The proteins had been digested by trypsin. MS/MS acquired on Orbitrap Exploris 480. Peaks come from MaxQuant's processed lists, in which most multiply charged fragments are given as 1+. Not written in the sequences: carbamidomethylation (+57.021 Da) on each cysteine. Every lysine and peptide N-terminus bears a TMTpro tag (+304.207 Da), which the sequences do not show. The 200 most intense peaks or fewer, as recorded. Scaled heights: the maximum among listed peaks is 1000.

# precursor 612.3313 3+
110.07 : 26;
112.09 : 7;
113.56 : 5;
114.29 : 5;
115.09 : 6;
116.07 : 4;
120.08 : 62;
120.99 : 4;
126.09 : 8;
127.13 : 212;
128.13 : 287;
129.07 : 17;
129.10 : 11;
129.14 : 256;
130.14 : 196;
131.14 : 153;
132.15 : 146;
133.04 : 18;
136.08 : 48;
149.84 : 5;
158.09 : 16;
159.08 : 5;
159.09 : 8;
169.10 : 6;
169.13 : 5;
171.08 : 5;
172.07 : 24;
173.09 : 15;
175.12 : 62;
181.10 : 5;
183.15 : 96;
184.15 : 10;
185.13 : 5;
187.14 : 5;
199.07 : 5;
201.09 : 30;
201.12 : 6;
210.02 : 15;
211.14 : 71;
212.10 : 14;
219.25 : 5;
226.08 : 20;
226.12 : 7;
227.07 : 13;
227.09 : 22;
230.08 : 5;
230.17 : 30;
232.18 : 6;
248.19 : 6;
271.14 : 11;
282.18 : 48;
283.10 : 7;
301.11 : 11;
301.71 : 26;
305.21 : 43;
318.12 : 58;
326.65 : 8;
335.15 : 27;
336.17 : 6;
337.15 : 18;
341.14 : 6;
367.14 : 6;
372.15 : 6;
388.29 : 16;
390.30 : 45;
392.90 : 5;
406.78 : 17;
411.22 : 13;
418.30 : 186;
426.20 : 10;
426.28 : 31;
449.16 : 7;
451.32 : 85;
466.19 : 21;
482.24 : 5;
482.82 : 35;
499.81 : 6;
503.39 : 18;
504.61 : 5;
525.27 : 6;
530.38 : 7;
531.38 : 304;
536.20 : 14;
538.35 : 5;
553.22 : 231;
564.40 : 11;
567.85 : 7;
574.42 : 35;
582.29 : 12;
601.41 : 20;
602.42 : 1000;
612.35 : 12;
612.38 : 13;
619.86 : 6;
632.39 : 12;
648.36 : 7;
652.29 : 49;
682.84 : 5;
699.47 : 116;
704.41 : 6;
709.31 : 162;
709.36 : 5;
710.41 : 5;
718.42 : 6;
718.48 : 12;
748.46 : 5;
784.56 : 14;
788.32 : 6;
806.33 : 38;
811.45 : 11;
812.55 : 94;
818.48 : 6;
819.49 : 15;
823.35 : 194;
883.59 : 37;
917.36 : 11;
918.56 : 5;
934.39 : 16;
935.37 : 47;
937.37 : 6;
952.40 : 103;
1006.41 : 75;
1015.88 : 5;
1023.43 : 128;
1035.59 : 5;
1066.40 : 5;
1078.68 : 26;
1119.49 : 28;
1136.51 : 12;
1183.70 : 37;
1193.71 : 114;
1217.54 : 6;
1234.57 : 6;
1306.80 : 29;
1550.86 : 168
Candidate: LLAPLAENGVSMCR (prob. 99%)
Mods: only the fixed ones; Elemental formula: C72[13C]7H136N20[15N]2O23S2; Calculated monoisotopic mass: 1833.9766 Da; Explained intensity: 80%; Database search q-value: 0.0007
Peaks accounted for: 602.42 [b3]; 531.38 [b2]; 128.13 [reporter ion]; 129.14 [reporter ion]; 553.22 [y4]; 127.13 [reporter ion]; 130.14 [reporter ion]; 823.35 [y7]; 418.30 [b1]; 709.31 [y6]; 131.14 [reporter ion]; 132.15 [reporter ion]; 1023.43 [y9]; 699.47 [b4]; 952.40 [y8]; 183.15 [internal PL-CO]; 812.55 [b5]; 1006.41 [y9-NH3]; 211.14 [internal PL]; 175.12 [y1]; 318.12 [y2-NH3]; 652.29 [y5]; 282.18 [internal LAP]; 935.37 [y8-NH3]; 390.30 [a1]; 305.21 [tag ion]; 806.33 [y7-NH3]; 1183.70 [b9]; 883.59 [b6]; 574.42 [a3]; 201.09 [internal AE]; 1119.49 [y10-NH3]; 335.15 [y2]; 172.07 [internal NG]; 466.19 [y3]; 133.04 [imm. C(cam)]; 503.39 [a2]; 934.39 [y8-H2O]; 158.09 [y1-NH3]; 173.09 [internal AE-CO]; 784.56 [a5]; 536.20 [y4-NH3]; 411.22 [internal PLAE]; 582.29 [internal PLAENG]; 1136.51 [y10]; 271.14 [internal NGV]; 301.11 [internal ENG]; 184.15 [internal PL-CO isotope]; 326.65 [y5 2+]; 283.10 [internal ENG-H2O]; 449.16 [y3-NH3]; 112.09 [imm. R-NH3]; 525.27 [internal PLAEN]; 372.15 [internal AENG]; 169.10 [internal AP]; 185.13 [internal LA]